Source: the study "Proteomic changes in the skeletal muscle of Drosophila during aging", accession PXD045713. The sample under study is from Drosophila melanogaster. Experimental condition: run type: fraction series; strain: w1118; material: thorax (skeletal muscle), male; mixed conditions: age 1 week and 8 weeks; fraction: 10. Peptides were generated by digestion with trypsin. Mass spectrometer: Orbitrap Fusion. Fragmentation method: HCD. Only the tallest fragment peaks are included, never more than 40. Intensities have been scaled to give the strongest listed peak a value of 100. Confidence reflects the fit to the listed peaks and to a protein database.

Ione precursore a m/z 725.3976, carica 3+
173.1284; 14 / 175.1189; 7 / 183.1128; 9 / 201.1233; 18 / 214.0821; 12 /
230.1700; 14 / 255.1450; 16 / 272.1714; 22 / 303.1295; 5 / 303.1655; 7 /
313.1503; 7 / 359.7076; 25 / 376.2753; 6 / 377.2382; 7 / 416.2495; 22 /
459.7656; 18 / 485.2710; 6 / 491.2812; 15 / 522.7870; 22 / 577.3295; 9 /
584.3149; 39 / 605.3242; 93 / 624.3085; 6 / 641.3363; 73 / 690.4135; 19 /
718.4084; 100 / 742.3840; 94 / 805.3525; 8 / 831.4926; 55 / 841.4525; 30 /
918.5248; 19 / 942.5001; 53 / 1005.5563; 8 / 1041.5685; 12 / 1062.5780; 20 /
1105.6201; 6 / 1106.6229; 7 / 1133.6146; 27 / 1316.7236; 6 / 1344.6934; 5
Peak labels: 175.1189 y1 +R, 272.1714 y2 +P, 584.3149 y5 +PSQ, 641.3363 y6 +G, 742.3840 y7 +T, 841.4525 y8 +V, 942.5001 y9 +T, 1041.5685 y10 +V, 377.2382 b1 +(+229.16)-F, 491.2812 b2 +N, 605.3242 b3 +N, 718.4084 b4 +L, 831.4926 b5 +L, 918.5248 b6 +S, 1005.5563 b7 +S, 1062.5780 b8 +G, 1133.6146 b9 +A, 255.1450 y2-NH3, 624.3085 y6-NH3, 577.3295 a3, 690.4135 a4, 1105.6201 a9, 173.1284 internal LS-CO, 183.1128 internal LS-H2O, 201.1233 internal LS, 303.1295 internal SSGA, 313.1503 internal PSQ, 230.1700 intact tag, 1106.6229 a9 isotope
Interpretation: (+229.16)-FNNLLSSGAVTVTGPSQPR
P(correct): 99%
Lower-ranked matches: none found
Mods: a TMT 6/10/11-plex tag on the N-terminus | Elemental formula: C92[13C]4H157N26[15N]O30 | Mass error: +0.7 ppm | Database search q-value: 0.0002 | Protein: LD15904p (pzg, Q9VP57) | Residues: 13-31 | Organism: Drosophila melanogaster | Order not shown by the fragments: P15-Q17